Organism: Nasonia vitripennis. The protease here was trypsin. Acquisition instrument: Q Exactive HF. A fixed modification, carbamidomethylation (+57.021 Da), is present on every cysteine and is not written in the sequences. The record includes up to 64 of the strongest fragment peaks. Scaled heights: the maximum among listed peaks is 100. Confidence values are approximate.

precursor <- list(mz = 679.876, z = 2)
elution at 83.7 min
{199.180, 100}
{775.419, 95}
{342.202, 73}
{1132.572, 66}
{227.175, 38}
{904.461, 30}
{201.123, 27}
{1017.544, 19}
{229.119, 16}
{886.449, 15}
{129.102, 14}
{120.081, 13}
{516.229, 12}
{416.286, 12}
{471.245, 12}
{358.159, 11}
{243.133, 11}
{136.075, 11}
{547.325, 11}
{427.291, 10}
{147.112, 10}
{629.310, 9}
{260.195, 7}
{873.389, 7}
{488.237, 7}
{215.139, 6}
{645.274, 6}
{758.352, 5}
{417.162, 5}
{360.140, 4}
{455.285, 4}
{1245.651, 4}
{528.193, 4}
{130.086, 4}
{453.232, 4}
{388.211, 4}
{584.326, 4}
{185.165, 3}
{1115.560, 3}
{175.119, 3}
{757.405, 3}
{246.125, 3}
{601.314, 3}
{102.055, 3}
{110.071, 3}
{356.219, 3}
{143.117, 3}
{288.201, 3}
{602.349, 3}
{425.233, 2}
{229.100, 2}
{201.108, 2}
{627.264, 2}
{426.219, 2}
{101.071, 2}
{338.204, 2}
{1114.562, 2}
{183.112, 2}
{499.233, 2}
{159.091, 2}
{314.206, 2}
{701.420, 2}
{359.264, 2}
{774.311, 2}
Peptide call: LLDIEPMMGVLK - firm, 99%
Elemental formula: C61H107N13O17S2; Calculated mass: 1357.7349 Da; Explained intensity: 85%; Protein's organism: Nasonia vitripennis
Assigned peaks: y1 (147.112), y2 (260.195), y3 (359.264), y4 (416.286), y5 (547.325), y7 (775.419), y7(2+) (388.211), y8 (904.461), y9 (1017.544), y10 (1132.572), y11 (1245.651), b2 (227.175), b3 (342.202), b4 (455.285), b5 (584.326), y1-18 (129.102), y1-17 (130.086), y8-18 (886.449), y10-18 (1114.562), a2 (199.180), a3 (314.206), a4 (427.291), internal LD-28 (201.123), internal IE-28 (215.139), internal PM (229.100), internal LD (229.119), internal IE (243.133), internal DIE (358.159), internal PMM (360.140), internal PMMG (417.162), internal LDIE (471.245), internal PMMGV (516.229), internal PMMGVL (629.310), imm. E (102.055)